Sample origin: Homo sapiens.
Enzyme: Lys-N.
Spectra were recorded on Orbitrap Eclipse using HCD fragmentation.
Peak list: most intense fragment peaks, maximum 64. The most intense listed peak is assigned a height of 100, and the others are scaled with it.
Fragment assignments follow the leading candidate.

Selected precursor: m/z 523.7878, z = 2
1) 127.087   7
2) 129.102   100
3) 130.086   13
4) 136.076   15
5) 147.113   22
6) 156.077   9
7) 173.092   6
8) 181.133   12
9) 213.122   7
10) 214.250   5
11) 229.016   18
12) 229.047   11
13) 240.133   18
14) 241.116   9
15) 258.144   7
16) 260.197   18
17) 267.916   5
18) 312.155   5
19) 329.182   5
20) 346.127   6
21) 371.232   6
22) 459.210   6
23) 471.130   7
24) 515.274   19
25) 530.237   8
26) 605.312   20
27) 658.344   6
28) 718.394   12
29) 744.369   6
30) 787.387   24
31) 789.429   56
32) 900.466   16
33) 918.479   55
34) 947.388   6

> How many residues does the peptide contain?
Residue count: 9.

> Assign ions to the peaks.
  147.11 y1
  260.20 y2
  605.31 y5
  718.39 y6
  789.43 y7
  918.48 y8
  258.14 b2
  329.18 b3
  658.34 b6
  787.39 b7
  900.47 b8
  129.10 y1-H2O
  130.09 y1-NH3
  371.23 y3-H2O
  240.13 b2-H2O
  241.12 b2-NH3
  312.16 b3-NH3
  213.12 b4-NH3²⁺
  515.27 precursor-NH3²⁺
  346.13 internal SEE
  459.21 internal LSEE

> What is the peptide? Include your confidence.
KEALSEEIK
P(correct): 99%
Runners-up: none

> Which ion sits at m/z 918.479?
For m/z 918.479, the assignment is y8: the last 8 residues (EALSEEIK), charge 1+.

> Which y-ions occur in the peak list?
y1, y2, y5, y6, y7 and y8.